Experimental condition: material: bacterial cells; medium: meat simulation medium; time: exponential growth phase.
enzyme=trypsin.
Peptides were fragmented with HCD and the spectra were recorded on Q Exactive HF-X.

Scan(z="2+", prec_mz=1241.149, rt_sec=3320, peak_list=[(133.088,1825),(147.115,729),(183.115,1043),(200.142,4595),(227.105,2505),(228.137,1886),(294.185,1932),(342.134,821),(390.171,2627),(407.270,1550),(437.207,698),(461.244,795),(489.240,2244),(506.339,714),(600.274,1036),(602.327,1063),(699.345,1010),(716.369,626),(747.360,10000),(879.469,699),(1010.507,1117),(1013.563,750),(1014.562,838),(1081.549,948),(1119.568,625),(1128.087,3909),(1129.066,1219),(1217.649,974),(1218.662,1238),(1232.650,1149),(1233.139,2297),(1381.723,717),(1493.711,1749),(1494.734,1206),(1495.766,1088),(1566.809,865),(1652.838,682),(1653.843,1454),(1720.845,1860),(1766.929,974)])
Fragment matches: y1 147.115 | a2 200.142 | b2 228.137 | y2 294.185 | internal PEY 390.171 | y3 407.270 | b4-NH3 437.207 | internal VPEY 489.240 | y4 506.339 | b5-NH3 600.274 | internal PEYVL 602.327 | b6-NH3 699.345 | b6 716.369 | y10 1013.563 | y10 isotope 1014.562 | y12 1217.649 | y12 isotope 1218.662 | y16 1652.838
Top candidate: QVPEYVLSANYGFGGHNAAVIFK
ID confidence: 90%
Next best: none close
PTMs: none
Theoretical neutral mass: 2480.2488 Da
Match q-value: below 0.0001
Order not shown by the fragments: Q1-V2, P3-V6, S8-Y11, G12-F13, G14-A19